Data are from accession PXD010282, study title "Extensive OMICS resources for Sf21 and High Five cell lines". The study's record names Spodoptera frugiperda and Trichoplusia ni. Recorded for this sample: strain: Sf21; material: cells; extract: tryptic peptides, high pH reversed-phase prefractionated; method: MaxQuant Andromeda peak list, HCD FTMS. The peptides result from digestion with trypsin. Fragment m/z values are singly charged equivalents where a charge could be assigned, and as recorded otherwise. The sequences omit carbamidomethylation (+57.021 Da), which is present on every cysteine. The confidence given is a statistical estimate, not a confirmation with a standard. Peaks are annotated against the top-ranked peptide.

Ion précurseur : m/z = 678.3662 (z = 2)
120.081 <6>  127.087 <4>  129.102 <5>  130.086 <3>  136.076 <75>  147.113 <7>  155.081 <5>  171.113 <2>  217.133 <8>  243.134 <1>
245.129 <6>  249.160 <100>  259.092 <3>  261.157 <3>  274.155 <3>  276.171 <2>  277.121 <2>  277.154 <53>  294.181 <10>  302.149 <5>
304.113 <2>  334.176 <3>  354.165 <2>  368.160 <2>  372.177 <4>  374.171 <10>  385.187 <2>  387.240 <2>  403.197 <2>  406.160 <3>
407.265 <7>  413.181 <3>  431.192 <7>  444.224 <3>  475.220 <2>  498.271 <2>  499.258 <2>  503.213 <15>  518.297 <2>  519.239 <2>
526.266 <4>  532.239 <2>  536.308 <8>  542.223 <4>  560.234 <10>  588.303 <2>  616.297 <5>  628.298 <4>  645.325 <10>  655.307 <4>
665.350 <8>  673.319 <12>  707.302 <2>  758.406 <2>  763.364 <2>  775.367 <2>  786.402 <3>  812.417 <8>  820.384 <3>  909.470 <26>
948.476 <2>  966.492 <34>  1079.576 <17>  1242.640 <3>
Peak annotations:
imm. F	120.081
internal GP-CO	127.087
y1-H2O	129.102
y1-NH3	130.086
imm. Y	136.076
y1	147.113
internal GP	155.081
internal IG	171.113
internal PF-CO	217.133
internal EI	243.134
internal PF	245.129
a2	249.160
internal EE	259.092
y2-H2O	276.171
b2	277.154
y2	294.181
internal GPF	302.149
internal YIG	334.176
internal EEI-H2O	354.165
internal EEI	372.177
internal PFE	374.171
internal FEE	406.160
y3	407.265
internal GPFE	431.192
internal PFEE	503.213
y4-H2O	518.297
y4	536.308
internal PFEEI	616.297
y5	665.350
internal PFEEIF	763.364
y6	812.417
y7	909.470
y8-H2O	948.476
y8	966.492
y9	1079.576
y10	1242.640
Proposed peptide: IYIGPFEEIFK
Confidence: 99%
Runners-up: none found
Modifications: none; Chemical formula: C68H98N12O17; Calculated monoisotopic mass: 1354.7173 Da; Bond coverage: 10 of 10; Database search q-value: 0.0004; Residues whose order the peaks leave open: none